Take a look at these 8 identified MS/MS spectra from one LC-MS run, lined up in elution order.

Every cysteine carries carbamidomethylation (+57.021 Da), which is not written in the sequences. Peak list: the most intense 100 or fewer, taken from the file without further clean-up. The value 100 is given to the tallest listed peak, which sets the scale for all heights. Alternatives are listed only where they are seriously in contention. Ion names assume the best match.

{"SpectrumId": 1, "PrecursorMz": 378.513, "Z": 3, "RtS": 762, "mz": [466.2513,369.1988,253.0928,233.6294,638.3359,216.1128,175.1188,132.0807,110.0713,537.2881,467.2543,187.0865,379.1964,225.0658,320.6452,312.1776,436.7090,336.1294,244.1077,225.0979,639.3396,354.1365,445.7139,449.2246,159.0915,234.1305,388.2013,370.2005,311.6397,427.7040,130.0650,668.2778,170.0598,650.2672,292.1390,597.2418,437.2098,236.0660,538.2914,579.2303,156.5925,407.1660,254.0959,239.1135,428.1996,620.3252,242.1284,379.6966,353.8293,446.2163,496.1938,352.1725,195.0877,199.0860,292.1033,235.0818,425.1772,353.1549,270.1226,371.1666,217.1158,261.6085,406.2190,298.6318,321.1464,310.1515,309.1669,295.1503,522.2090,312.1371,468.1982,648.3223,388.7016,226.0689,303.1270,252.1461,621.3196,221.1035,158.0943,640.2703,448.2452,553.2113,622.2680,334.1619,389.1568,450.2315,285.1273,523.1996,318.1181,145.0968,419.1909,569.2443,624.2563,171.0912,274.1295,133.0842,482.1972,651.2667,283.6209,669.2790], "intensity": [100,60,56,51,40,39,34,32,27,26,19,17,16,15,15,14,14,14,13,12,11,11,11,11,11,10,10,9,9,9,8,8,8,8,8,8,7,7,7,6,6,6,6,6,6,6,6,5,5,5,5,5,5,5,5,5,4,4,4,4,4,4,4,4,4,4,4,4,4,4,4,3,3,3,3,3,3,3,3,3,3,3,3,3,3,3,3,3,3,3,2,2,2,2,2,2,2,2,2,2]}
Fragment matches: imm. H (110.0713), y2++ (156.5925), y1-NH3 (158.0943), imm. W (159.0915), y1 (175.1188), int GH (195.0877), a2 (216.1128), a2 iso1 (217.1158), int HT-H2O (221.1035), int DH-CO (225.0979), y4++ (233.6294), y4++ iso1 (234.1305), int HT (239.1135), b2 (244.1077), int DH (253.0928), int DH iso1 (254.0959), int PGH (292.1390), y2-NH3 (295.1503), int HTA (310.1515), y2 (312.1776), int DHT-H2O (336.1294), y3-NH3 (352.1725), int DHT (354.1365), y3 (369.1988), y3 iso1 (370.2005), y7++ (388.2013), y7++ iso1 (388.7016), int DHTA (425.1772), y8-H2O++ (436.7090), y8-H2O++ iso1 (437.2098), y8++ (445.7139), y8++ iso1 (446.2163), y4-H2O (448.2452), y4-NH3 (449.2246), y4-NH3 iso1 (450.2315), y4 (466.2513), y4 iso1 (467.2543), a4 (468.1982), b4 (496.1938), y5 (537.2881), y5 iso1 (538.2914), a5 (569.2443), b5-H2O (579.2303), b5 (597.2418), y6-H2O (620.3252), y6-H2O iso1 (621.3196), y6 (638.3359), y6 iso1 (639.3396), b6-H2O (650.2672), b6-H2O iso1 (651.2667), b6 (668.2778), b6 iso1 (669.2790)
Proposed peptide: GWDHTAPGHR
Match probability: 99%
Bond coverage: 8 of 9; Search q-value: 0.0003

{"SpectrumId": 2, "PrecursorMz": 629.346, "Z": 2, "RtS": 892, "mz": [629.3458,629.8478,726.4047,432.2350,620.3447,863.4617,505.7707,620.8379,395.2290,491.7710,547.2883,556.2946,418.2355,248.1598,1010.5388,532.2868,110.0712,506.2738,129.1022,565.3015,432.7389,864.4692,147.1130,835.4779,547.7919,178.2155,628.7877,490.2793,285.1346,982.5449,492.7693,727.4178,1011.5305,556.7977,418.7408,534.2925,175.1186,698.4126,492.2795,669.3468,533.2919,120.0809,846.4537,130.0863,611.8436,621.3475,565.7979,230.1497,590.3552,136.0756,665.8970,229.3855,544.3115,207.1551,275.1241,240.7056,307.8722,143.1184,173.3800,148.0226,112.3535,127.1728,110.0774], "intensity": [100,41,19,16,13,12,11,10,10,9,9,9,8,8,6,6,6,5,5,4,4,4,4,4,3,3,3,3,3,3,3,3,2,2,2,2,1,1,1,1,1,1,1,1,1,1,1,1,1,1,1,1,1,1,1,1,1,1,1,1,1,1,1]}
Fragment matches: imm. H (110.0712), imm. F (120.0809), y1-H2O (129.1022), y1-NH3 (130.0863), imm. Y (136.0756), a2 (143.1184), y1 (147.1130), y2-H2O (230.1497), y2 (248.1598), int HH (275.1241), int HF (285.1346), y3 (395.2290), b7++ (432.2350), b7++ iso1 (432.7389), b4 (490.2793), b8++ (505.7707), b8++ iso1 (506.2738), y4 (532.2868), y4 iso1 (533.2919), b9-H2O++ (547.2883), b9-H2O++ iso1 (547.7919), b9++ (556.2946), b9++ iso1 (556.7977), precursor-H2O++ (620.3447), precursor-NH3++ (620.8379), precursor-NH3++ iso1 (621.3475), precursor++ (629.3458), precursor++ iso1 (629.8478), y5 (669.3468), a6 (698.4126), b6 (726.4047), b6 iso1 (727.4178), a7 (835.4779), b7 (863.4617), b7 iso1 (864.4692), a8 (982.5449), b8 (1010.5388), b8 iso1 (1011.5305)
Proposed peptide: GLYRVHHFTK
Match probability: 99%
Bond coverage: 6 of 9; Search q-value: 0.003

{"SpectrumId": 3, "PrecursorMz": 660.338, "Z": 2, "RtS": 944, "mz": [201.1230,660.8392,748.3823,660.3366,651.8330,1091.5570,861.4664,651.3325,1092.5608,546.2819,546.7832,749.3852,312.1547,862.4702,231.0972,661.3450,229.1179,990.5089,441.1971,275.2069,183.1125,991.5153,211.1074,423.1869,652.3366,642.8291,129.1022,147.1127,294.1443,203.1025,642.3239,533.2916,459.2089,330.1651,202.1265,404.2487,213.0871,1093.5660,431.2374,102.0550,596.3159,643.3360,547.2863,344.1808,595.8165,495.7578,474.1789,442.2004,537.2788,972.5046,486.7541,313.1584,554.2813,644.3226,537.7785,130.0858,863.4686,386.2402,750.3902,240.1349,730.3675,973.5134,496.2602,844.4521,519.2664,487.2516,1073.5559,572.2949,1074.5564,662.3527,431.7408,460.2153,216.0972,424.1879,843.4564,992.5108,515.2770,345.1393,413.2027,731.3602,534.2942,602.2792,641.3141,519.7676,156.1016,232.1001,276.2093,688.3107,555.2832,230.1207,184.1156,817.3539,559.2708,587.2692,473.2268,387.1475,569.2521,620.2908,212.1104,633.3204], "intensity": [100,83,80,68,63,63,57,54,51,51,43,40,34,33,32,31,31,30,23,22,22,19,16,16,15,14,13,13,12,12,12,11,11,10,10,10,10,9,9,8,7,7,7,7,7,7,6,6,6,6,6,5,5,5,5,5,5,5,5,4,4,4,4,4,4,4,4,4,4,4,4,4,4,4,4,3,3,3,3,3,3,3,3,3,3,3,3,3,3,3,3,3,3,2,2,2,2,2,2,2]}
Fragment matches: a1 (102.0550), y1-H2O (129.1022), y1-NH3 (130.0858), y1 (147.1127), a2 (201.1230), a2 iso1 (202.1265), int TE-CO (203.1025), b2-H2O (211.1074), b2-H2O iso1 (212.1104), int TE-H2O (213.0871), int SQ (216.0972), b2 (229.1179), b2 iso1 (230.1207), int TE (231.0972), int TE iso1 (232.1001), y2 (275.2069), y2 iso1 (276.2093), b3-H2O (312.1547), b3-H2O iso1 (313.1584), b3 (330.1651), int TEL (344.1808), int SQE (345.1393), y3-H2O (386.2402), int QEE (387.1475), y3 (404.2487), y7++ (431.2374), y7++ iso1 (431.7408), b4-H2O (441.1971), b4-H2O iso1 (442.2004), b4 (459.2089), b4 iso1 (460.2153), int SQEE (474.1789), y8-H2O++ (486.7541), y8-H2O++ iso1 (487.2516), y8++ (495.7578), y8++ iso1 (496.2602), y4-H2O (515.2770), y4 (533.2916), y4 iso1 (534.2942), y9-H2O++ (537.2788), y9-H2O++ iso1 (537.7785), y9++ (546.2819), y9++ iso1 (546.7832), y9++ iso2 (547.2863), b5-H2O (554.2813), b5-H2O iso1 (555.2832), b5 (572.2949), y10++ (595.8165), y10++ iso1 (596.3159), b6-H2O (641.3141), y5-NH3 (644.3226), precursor-H2O++ (651.3325), precursor-H2O++ iso1 (651.8330), precursor-H2O++ iso2 (652.3366), precursor++ (660.3366), precursor++ iso1 (660.8392), precursor++ iso2 (661.3450), y6-H2O (730.3675), y6-NH3 (731.3602), y6 (748.3823), y6 iso1 (749.3852), y6 iso2 (750.3902), y7-H2O (843.4564), y7 (861.4664), y7 iso1 (862.4702), y7 iso2 (863.4686), y8-H2O (972.5046), y8-H2O iso1 (973.5134), y8 (990.5089), y8 iso1 (991.5153), y8 iso2 (992.5108), y9 (1091.5570), y9 iso1 (1092.5608), y9 iso2 (1093.5660)
Proposed peptide: EVTELSQEEKK
Match probability: 99%
Bond coverage: 9 of 10; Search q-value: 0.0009

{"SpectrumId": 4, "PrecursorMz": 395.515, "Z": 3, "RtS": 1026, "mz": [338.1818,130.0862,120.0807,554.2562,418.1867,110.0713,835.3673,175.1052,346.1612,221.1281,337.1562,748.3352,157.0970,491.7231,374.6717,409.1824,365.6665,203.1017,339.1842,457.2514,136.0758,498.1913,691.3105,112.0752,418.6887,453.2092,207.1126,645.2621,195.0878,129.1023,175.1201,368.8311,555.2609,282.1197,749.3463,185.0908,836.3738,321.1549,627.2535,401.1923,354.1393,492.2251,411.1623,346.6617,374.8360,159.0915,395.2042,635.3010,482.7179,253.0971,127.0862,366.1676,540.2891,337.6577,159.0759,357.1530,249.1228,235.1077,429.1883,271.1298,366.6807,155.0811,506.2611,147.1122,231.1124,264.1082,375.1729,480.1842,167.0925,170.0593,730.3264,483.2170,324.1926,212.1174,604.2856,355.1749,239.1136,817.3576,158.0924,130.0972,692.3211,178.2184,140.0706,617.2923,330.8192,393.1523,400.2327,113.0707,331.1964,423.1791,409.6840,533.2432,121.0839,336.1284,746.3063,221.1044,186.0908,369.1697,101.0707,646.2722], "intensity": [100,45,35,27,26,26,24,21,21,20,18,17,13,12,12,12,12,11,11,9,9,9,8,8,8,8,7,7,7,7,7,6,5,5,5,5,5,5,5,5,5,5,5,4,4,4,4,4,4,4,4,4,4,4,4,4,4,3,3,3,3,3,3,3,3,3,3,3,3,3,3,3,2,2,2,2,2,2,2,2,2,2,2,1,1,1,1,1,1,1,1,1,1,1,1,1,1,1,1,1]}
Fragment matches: imm. H (110.0713), imm. F (120.0807), imm. F iso1 (121.0839), imm. Y (136.0758), y1-NH3 (158.0924), int GH-CO (167.0925), a2 (175.1052), y1 (175.1201), b2-H2O (185.0908), b2-H2O iso1 (186.0908), int GH (195.0878), b2 (203.1017), int FS-CO (207.1126), int HT-H2O (221.1044), int TF-CO (221.1281), int TF-H2O (231.1124), int FS (235.1077), int HT (239.1136), int TF (249.1228), int SGH-H2O (264.1082), int SGH (282.1197), y2-NH3 (321.1549), int HTD-H2O (336.1284), y5-H2O++ (337.1562), y5-H2O++ iso1 (337.6577), y2 (338.1818), y2 iso1 (339.1842), y5++ (346.1612), y5++ iso1 (346.6617), int HTD (354.1393), y6-H2O++ (365.6665), y6-H2O++ iso1 (366.1676), y6++ (374.6717), y6++ iso1 (375.1729), y7-H2O++ (409.1824), y7-H2O++ iso1 (409.6840), int GHTD (411.1623), y7++ (418.1867), y7++ iso1 (418.6887), int FSGH (429.1883), y3 (453.2092), y8-H2O++ (482.7179), y8-H2O++ iso1 (483.2170), y8++ (491.7231), y8++ iso1 (492.2251), y9-H2O++ (533.2432), y4 (554.2562), y4 iso1 (555.2609), y5 (691.3105), y5 iso1 (692.3211), y6-H2O (730.3264), y6 (748.3352), y6 iso1 (749.3463), y7-H2O (817.3576), y7 (835.3673), y7 iso1 (836.3738)
Proposed peptide: TTFSGHTDYR
Match probability: 99%
Bond coverage: 8 of 9; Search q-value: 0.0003

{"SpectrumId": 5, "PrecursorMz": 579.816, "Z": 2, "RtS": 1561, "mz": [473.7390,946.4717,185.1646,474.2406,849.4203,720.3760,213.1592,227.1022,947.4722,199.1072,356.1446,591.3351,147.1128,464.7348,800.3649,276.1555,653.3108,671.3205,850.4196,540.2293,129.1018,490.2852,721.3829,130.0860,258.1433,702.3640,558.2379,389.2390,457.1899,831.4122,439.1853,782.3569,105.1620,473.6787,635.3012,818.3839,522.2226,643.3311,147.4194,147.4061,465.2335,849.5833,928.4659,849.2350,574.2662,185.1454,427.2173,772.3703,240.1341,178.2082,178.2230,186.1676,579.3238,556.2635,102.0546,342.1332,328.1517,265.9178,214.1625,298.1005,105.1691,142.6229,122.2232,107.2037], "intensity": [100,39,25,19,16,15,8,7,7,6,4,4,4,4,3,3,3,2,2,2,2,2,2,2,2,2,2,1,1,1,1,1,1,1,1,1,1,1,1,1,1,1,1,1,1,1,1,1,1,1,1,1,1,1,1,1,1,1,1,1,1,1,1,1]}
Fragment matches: imm. E (102.0546), y1-H2O (129.1018), y1-NH3 (130.0860), y1 (147.1128), a2 (185.1646), a2 iso1 (186.1676), int PE-CO (199.1072), b2 (213.1592), b2 iso1 (214.1625), int PE (227.1022), y2-H2O (258.1433), y2 (276.1555), int PEE (356.1446), y3 (389.2390), int PEET (457.1899), y8-H2O++ (464.7348), y8-H2O++ iso1 (465.2335), y8++ (473.7390), y8++ iso1 (474.2406), y4 (490.2852), int PEETT (558.2379), y5 (591.3351), int PEETTL (671.3205), y6-H2O (702.3640), y6 (720.3760), y6 iso1 (721.3829), y7-H2O (831.4122), y7 (849.4203), y7 iso1 (850.4196), y8-H2O (928.4659), y8 (946.4717), y8 iso1 (947.4722)
Proposed peptide: LVPEETTLEK
Match probability: 99%
Bond coverage: 8 of 9; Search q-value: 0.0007

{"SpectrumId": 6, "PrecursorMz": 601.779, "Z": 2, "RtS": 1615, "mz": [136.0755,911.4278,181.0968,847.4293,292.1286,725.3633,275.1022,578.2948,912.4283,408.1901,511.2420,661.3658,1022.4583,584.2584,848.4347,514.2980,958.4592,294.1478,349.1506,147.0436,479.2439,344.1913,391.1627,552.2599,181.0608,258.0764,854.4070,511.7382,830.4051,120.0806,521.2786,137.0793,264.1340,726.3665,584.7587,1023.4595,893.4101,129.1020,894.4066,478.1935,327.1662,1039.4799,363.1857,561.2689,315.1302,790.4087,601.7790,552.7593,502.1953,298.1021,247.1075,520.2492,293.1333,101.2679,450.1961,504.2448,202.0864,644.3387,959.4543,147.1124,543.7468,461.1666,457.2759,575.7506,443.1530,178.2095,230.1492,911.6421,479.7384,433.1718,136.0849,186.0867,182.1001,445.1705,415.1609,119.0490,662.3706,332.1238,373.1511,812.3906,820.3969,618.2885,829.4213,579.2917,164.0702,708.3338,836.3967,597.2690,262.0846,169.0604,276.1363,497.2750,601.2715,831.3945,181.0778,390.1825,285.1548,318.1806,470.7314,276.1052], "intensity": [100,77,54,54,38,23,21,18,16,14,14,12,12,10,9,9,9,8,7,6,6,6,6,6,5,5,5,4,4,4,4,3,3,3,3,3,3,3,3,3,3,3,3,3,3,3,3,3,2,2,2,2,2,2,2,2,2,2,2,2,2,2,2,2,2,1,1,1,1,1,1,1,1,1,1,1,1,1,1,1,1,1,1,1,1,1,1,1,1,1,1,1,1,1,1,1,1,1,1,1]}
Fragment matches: imm. F (120.0806), y1-H2O (129.1020), imm. Y (136.0755), imm. Y iso1 (137.0793), y1 (147.1124), int QG (186.0867), y2-CH4SO (230.1492), int NM(+15.99) (262.0846), a2 (264.1340), b2-NH3 (275.1022), b2-NH3 iso1 (276.1052), y2-H2O (276.1363), int GLN (285.1548), b2 (292.1286), b2 iso1 (293.1333), y2 (294.1478), int QGE (315.1302), int FGL (318.1806), b3-NH3 (332.1238), y3-CH4SO (344.1913), b3 (349.1506), y6++ (363.1857), y3-H2O (390.1825), y3-NH3 (391.1627), y3 (408.1901), a4 (450.1961), y4-CH4SO (457.2759), b4-NH3 (461.1666), b4 (478.1935), y4-NH3 (504.2448), y9-H2O++ (511.2420), y9-H2O++ iso1 (511.7382), y5-CH4SO (514.2980), y9++ (520.2492), y4 (521.2786), y5-NH3 (561.2689), y5 (578.2948), y5 iso1 (579.2917), precursor++ (601.7790), y6-CH4SO (661.3658), y6-CH4SO iso1 (662.3706), y6-NH3 (708.3338), y6 (725.3633), y6 iso1 (726.3665), y7-CH4SO (790.4087), y7-H2O (836.3967), y8-CH4SO (847.4293), y8-CH4SO iso1 (848.4347), y7 (854.4070), y8-H2O (893.4101), y8-H2O iso1 (894.4066), y8 (911.4278), y8 iso1 (912.4283), y9-NH3 (1022.4583), y9-NH3 iso1 (1023.4595), y9 (1039.4799)
Proposed peptide: YQGEFGLNM(+15.99)K
Match probability: 99%
Bond coverage: 9 of 9; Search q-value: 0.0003

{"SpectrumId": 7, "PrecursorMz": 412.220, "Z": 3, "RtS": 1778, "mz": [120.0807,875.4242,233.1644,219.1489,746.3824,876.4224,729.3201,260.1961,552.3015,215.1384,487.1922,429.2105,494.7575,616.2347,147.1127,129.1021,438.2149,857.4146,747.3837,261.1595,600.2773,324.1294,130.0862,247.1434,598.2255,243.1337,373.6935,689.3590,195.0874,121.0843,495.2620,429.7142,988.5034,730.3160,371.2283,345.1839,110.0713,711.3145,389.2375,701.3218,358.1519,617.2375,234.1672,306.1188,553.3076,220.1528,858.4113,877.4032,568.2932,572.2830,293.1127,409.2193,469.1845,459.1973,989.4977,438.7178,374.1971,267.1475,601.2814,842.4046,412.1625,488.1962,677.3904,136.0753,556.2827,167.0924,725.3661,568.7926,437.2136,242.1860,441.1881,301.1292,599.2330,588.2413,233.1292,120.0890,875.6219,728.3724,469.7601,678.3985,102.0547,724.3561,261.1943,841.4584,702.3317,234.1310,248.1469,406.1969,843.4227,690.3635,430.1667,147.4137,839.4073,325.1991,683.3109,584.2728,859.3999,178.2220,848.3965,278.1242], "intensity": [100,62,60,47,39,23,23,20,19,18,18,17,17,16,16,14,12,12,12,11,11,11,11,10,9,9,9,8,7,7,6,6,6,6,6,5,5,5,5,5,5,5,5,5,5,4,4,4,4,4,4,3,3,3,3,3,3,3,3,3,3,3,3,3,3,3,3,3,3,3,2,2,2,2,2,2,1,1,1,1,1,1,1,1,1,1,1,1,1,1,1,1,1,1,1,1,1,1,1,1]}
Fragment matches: imm. E (102.0547), imm. H (110.0713), imm. F (120.0807), imm. F iso1 (121.0843), y1-H2O (129.1021), y1-NH3 (130.0862), imm. Y (136.0753), y1 (147.1127), int GH-CO (167.0924), int GH (195.0874), int IE-CO (215.1384), a2 (219.1489), a2 iso1 (220.1528), int FI-CO (233.1644), int FI-CO iso1 (234.1672), y2-H2O (242.1860), int IE (243.1337), b2 (247.1434), b2 iso1 (248.1469), y2 (260.1961), int FI (261.1595), int YE (293.1127), int HY (301.1292), int EGH-H2O (306.1188), int EGH (324.1294), y5++ (345.1839), int GHY (358.1519), y3-H2O (371.2283), y6++ (373.6935), y6++ iso1 (374.1971), y3 (389.2375), int YEL (406.1969), int HYE-H2O (412.1625), y7-H2O++ (429.2105), y7-H2O++ iso1 (429.7142), int HYE (430.1667), int IEGH (437.2136), y7++ (438.2149), y7++ iso1 (438.7178), int EGHY (487.1922), int EGHY iso1 (488.1962), y8++ (494.7575), y8++ iso1 (495.2620), y4 (552.3015), y4 iso1 (553.3076), y9++ (568.2932), y9++ iso1 (568.7926), y5 (689.3590), y5 iso1 (690.3635), y6-H2O (728.3724), y6 (746.3824), y6 iso1 (747.3837), y7-H2O (857.4146), y7-H2O iso1 (858.4113), y7 (875.4242), y7 iso1 (876.4224), y8 (988.5034), y8 iso1 (989.4977)
Proposed peptide: VFIEGHYELK
Match probability: 99%
Bond coverage: 9 of 9; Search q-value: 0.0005

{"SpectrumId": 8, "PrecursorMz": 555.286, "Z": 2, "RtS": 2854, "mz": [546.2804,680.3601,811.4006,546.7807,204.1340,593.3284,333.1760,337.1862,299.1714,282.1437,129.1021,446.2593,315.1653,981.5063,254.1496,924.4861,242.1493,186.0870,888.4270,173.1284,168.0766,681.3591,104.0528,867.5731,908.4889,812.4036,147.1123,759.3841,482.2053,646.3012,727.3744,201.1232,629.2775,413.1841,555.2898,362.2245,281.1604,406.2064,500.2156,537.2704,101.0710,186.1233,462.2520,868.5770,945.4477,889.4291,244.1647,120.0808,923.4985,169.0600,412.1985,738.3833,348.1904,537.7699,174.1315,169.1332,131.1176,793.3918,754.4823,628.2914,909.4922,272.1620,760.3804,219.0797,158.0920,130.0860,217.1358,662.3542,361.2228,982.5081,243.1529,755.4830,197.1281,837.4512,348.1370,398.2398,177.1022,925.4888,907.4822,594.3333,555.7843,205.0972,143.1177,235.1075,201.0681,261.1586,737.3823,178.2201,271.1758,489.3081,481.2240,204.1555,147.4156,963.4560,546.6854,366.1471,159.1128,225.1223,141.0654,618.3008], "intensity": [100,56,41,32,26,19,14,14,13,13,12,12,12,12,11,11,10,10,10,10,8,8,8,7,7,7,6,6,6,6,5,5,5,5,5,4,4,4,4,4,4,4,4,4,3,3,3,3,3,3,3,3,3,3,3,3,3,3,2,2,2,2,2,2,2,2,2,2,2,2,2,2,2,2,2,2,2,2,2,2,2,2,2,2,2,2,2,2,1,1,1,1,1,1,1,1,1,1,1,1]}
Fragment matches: a1 (101.0710), imm. M (104.0528), imm. F (120.0808), y1-H2O (129.1021), y1-NH3 (130.0860), y1 (147.1123), a2 (158.0920), b2-H2O (168.0766), b2-NH3 (169.0600), b2 (186.0870), y2-H2O (186.1233), int MS-H2O (201.0681), y2 (204.1340), int MS (219.0797), int SF (235.1075), int FL (261.1586), a3 (271.1758), b3-H2O (281.1604), b3-NH3 (282.1437), b3 (299.1714), y3-H2O (315.1653), y3 (333.1760), int MSF-H2O (348.1370), int SFL (348.1904), int MSF (366.1471), y7++ (406.2064), b4-H2O (412.1985), b4-NH3 (413.1841), y4 (446.2593), b5-NH3 (500.2156), precursor-H2O++ (546.2804), precursor-H2O++ iso1 (546.7807), precursor++ (555.2898), precursor++ iso1 (555.7843), y5 (593.3284), y5 iso1 (594.3333), b6-H2O (646.3012), y6-H2O (662.3542), y6 (680.3601), y6 iso1 (681.3591), b7-H2O (759.3841), b7-H2O iso1 (760.3804), y7-H2O (793.3918), y7 (811.4006), y7 iso1 (812.4036), b8-H2O (888.4270), b8-H2O iso1 (889.4291), y8 (924.4861), y8 iso1 (925.4888), b9-H2O (945.4477), b9 (963.4560), y9 (981.5063), y9 iso1 (982.5081)
Proposed peptide: QGIMSFLEGK
Match probability: 99%
Bond coverage: 9 of 9; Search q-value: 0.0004

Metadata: Synthetic tryptic peptides representing human proteins were made in pools of about 1,000 peptides and measured by LC-MS/MS. Runs differ by peptide pool and by fragmentation method (HCD, CID, ETD, EThCD), to build a spectral library for deep-learning spectrum prediction. Conditions of this sample: run type: standard; material: synthetic tryptic peptide pool. MS instrument: Orbitrap Fusion ETD | fragmentation: HCD. Sample: chemically synthesised peptides.